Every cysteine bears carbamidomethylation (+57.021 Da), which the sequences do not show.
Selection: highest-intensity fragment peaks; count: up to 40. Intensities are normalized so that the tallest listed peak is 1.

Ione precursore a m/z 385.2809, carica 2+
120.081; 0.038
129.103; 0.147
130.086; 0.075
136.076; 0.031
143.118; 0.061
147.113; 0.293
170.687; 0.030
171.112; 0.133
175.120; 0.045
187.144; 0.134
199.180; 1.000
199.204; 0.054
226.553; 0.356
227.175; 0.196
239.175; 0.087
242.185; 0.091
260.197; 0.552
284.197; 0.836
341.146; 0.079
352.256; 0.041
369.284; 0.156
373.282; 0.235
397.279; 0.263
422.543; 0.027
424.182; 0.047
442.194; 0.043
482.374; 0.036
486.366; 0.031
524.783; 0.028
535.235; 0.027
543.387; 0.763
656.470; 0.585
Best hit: ILGIILK
ID confidence: very strong, 98%
Mods: none
Chemical formula: C38H72N8O8
Explained intensity: 83%
Cleavages seen: 6 of 6
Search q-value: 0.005
Measured neutral mass: 768.547 Da
Specificity: one end was not made by the enzyme
Stretches of unproven order: none
Fragment annotation: 147.113 -> y1+, 260.197 -> y2+, 373.282 -> y3+, 486.366 -> y4+, 543.387 -> y5+, 656.470 -> y6+, 227.175 -> b2+, 284.197 -> b3+, 397.279 -> b4+, 129.103 -> y1-H2O+, 130.086 -> y1-NH3+, 242.185 -> y2-H2O+, 199.180 -> a2+, 369.284 -> a4+, 143.118 -> internal LG-CO, 171.112 -> internal LG

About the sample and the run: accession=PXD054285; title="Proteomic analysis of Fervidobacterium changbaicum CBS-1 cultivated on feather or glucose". Species of origin: Fervidobacterium changbaicum. Recorded for this sample: strain: CBS-1; genome: CP026721. The proteins had been digested by trypsin. The data come from Orbitrap Exploris 480.